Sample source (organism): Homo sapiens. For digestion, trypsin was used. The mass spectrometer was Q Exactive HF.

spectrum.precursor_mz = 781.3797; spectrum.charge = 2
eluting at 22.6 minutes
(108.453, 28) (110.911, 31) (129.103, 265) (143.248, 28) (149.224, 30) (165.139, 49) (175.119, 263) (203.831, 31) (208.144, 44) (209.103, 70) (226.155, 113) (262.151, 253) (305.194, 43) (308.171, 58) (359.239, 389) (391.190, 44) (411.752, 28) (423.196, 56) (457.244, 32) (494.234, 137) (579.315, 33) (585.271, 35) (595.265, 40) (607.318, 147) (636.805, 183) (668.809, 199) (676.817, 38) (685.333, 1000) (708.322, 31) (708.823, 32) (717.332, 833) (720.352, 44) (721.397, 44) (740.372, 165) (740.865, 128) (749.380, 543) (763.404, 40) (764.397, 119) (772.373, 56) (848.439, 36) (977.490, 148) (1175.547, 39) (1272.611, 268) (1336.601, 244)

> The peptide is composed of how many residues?
13 amino acid residues.

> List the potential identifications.
KPPM[+15.9949]DEKSLEESR
Chance of being right: 0.99

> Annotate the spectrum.
175.119 [y1], 262.151 [y2], 391.190 [y3], 720.352 [y6], 848.439 [y7], 977.490 [y8], 1336.601 [y11], 668.809 [y11++], 717.332 [y12++], 226.155 [b2], 585.271 [b5], 1175.547 [y10-CH4SO], 1272.611 [y11-CH4SO], 636.805 [y11-CH4SO++], 685.333 [y12-CH4SO++], 708.322 [y12-H2O++], 708.823 [y12-NH3++], 208.144 [b2-H2O], 305.194 [b3-H2O], 749.380 [p-CH4SO++], 772.373 [p-H2O++]

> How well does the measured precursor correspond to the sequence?
Calculated m/z: 781.3800; error: -0.3 ppm.

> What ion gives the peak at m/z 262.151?
At m/z 262.151: y2, corresponding to the last 2 residues (SR), charge 1+.